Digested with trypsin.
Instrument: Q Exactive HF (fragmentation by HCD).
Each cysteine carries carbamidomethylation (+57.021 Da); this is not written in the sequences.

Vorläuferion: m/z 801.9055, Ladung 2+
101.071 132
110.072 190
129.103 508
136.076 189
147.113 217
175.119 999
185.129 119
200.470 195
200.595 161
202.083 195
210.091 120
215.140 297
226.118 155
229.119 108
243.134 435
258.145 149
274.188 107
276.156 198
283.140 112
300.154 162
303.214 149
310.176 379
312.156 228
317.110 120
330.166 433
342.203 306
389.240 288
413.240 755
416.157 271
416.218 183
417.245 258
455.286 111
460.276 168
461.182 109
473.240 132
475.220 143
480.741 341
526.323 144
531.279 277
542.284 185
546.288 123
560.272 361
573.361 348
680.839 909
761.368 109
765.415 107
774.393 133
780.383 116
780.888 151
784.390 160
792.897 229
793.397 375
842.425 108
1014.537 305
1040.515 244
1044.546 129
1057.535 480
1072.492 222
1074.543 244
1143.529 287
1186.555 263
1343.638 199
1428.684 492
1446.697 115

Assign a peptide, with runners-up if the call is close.
LESLAEEREELER (confidence 0.99)

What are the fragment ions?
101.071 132 n/a
110.072 190 n/a
129.103 508 n/a
136.076 189 n/a
147.113 217 n/a
175.119 999 y1
185.129 119 int LA
200.470 195 n/a
200.595 161 n/a
202.083 195 n/a
210.091 120 n/a
215.140 297 a2
226.118 155 n/a
229.119 108 n/a
243.134 435 b2
258.145 149 n/a
274.188 107 n/a
276.156 198 n/a
283.140 112 n/a
300.154 162 n/a
303.214 149 n/a
310.176 379 n/a
312.156 228 b3-18
317.110 120 n/a
330.166 433 b3
342.203 306 n/a
389.240 288 n/a
413.240 755 n/a
416.157 271 n/a
416.218 183 y6(2+)
417.245 258 y3
455.286 111 n/a
460.276 168 n/a
461.182 109 n/a
473.240 132 n/a
475.220 143 n/a
480.741 341 y7(2+)
526.323 144 n/a
531.279 277 n/a
542.284 185 n/a
546.288 123 y4
560.272 361 n/a
573.361 348 n/a
680.839 909 y11(2+)
761.368 109 n/a
765.415 107 n/a
774.393 133 n/a
780.383 116 n/a
780.888 151 n/a
784.390 160 n/a
792.897 229 precursor-18(2+)
793.397 375 precursor-17(2+)
842.425 108 n/a
1014.537 305 n/a
1040.515 244 n/a
1044.546 129 n/a
1057.535 480 n/a
1072.492 222 y8-17
1074.543 244 n/a
1143.529 287 y9-17
1186.555 263 b10
1343.638 199 y11-17
1428.684 492 b12
1446.697 115 n/a

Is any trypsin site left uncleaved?
1 missed: after R8.

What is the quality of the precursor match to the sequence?
The error is +4.2 ppm, given a calculated m/z of 801.9021.